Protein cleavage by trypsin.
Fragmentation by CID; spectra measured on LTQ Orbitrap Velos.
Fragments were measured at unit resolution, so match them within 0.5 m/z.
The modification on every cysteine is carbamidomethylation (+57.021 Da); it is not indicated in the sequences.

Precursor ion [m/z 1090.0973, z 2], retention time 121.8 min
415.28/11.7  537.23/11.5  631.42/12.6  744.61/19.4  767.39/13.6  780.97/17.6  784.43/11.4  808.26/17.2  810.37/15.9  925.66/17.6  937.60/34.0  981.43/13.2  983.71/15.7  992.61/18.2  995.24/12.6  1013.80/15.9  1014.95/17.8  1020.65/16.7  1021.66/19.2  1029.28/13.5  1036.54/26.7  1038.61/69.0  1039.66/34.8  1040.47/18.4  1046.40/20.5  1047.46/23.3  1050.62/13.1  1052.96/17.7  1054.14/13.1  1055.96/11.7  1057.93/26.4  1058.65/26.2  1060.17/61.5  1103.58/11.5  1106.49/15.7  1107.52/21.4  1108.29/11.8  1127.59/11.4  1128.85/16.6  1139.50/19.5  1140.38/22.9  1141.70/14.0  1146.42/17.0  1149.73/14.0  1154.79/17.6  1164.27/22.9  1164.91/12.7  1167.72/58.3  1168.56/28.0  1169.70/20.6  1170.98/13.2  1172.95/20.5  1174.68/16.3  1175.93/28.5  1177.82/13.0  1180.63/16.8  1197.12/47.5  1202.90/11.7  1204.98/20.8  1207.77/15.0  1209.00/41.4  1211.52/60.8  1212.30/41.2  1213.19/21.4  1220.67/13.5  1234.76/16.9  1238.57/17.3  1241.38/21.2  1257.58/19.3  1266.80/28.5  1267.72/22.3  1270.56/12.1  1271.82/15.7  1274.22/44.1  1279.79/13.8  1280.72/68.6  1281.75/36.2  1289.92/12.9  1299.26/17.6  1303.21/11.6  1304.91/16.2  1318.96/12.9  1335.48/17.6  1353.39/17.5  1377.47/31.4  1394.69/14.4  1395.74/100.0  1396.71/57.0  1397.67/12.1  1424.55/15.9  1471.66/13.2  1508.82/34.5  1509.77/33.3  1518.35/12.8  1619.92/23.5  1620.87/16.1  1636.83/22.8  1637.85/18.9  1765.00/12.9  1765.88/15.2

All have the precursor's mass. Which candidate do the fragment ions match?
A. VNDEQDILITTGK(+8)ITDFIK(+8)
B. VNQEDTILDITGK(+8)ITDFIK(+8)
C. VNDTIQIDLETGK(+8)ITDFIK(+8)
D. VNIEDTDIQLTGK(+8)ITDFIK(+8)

C, VNDTIQIDLETGK(+8)ITDFIK(+8). Series b and y, matched ions: 12 for A, 11 for B, 17 for C and 11 for D.

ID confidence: 99%
Explained peaks: {"415.28": "y(3)", "631.42": "y(5)", "937.60": "y(8)", "1038.61": "y(9)", "1167.72": "y(10)", "1280.72": "y(11)", "1395.74": "y(12)", "1508.82": "y(13)", "1636.83": "y(14)", "983.71": "y(17)^2", "784.43": "b(7)", "1141.70": "b(10)", "1765.00": "b(16)", "1619.92": "y(14)-NH3", "767.39": "b(7)-NH3", "1039.66": "y(9) isotope", "1168.56": "y(10) isotope", "1281.75": "y(11) isotope", "1396.71": "y(12) isotope", "1509.77": "y(13) isotope", "1620.87": "y(14)-NH3 isotope", "1637.85": "y(14) isotope", "1765.88": "b(16) isotope"}